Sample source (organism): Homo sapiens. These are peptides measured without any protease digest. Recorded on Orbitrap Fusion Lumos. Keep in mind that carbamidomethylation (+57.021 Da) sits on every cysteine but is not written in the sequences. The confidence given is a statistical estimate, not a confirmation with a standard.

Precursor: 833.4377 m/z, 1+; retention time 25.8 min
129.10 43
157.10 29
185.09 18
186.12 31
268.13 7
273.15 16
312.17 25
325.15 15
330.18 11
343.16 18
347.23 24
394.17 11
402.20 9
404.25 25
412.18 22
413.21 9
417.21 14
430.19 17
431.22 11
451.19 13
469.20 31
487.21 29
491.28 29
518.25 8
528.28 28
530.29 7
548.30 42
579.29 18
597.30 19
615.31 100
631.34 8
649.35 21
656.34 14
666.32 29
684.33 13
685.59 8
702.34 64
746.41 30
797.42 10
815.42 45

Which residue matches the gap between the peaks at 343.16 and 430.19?
The interval measures 87.03 and matches serine (S), residue mass 87.03.

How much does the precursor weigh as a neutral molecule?
Neutral mass = 1 × (m/z − 1.00728) = 832.430 Da.

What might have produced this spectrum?
SPTGSGKSL
Match confidence: 99%

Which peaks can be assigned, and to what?
b7 (615.31); b8 (702.34); precursor-18 (815.42); y6 (548.30); internal-GK (186.12); b6-18 (469.20); y8 (746.41); a2 (157.10); b6 (487.21); y5 (491.28); internal-PTGSGK (528.28); y4 (404.25); y3 (347.23); b5-18 (412.18); y7 (649.35); b7-18 (597.30); b2 (185.09); b4 (343.16); b5 (430.19); internal-SGK (273.15); b4-18 (325.15); b8-18 (684.33); internal-GSGK (330.18); a5 (402.20); y7-18 (631.34); y6-18 (530.29)